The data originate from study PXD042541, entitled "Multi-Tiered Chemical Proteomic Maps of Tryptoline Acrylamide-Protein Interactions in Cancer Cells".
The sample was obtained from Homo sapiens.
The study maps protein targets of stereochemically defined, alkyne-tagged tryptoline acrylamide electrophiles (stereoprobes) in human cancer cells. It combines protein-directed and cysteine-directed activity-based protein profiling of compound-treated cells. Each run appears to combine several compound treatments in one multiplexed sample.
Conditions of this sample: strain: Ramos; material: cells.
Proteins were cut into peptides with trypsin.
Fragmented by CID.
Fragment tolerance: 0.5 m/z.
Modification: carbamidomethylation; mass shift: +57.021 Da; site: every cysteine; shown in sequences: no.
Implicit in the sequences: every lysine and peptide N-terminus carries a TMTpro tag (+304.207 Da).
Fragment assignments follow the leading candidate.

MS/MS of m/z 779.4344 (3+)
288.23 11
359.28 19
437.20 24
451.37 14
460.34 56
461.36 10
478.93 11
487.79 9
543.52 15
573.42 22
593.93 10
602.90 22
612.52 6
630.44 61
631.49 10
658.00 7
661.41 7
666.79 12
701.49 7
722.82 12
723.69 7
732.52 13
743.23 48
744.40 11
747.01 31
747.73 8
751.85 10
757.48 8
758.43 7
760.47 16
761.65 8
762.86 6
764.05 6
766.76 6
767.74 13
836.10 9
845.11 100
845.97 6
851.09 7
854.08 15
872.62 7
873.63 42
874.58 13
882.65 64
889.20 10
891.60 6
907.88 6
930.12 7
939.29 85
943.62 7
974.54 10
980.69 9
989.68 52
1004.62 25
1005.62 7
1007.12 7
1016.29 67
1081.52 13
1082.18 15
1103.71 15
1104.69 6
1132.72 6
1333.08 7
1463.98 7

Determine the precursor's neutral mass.
2335.281 Da = 3 × (m/z − 1.00728).

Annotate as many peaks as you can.
| m/z | ion |
|---|---|
| 288.23 | y2 |
| 359.28 | y3 |
| 460.34 | y4 |
| 461.36 | y4 isotope |
| 573.42 | y5 |
| 602.90 | b8++ |
| 612.52 | y6-H2O |
| 630.44 | y6 |
| 631.49 | y6 isotope |
| 658.00 | b9-H2O++ |
| 661.41 | b3 |
| 666.79 | b9++ |
| 732.52 | y13++ or a4 |
| 747.01 | b10++ |
| 760.47 | b4 |
| 761.65 | b4 isotope |
| 845.11 | b12-H2O++ |
| 854.08 | b12++ |
| 873.63 | b5 or b13-H2O++ |
| 882.65 | b13++ |
| 930.12 | b14-H2O++ |
| 939.29 | b14++ |
| 974.54 | b6 |
| 980.69 | b15-H2O++ |
| 989.68 | b15++ |
| 1004.62 | y9 |
| 1005.62 | y9 isotope |
| 1016.29 | b16-H2O++ |
| 1081.52 | b17++ |
| 1103.71 | b7 |
| 1104.69 | b7 isotope |
| 1132.72 | y10 |
| 1463.98 | y13 |

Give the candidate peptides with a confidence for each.
* ELNVITETQCTLGLTALR | 0.99

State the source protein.
PHD finger protein 10 (PHF10, Q8WUB8), residues 125 to 142.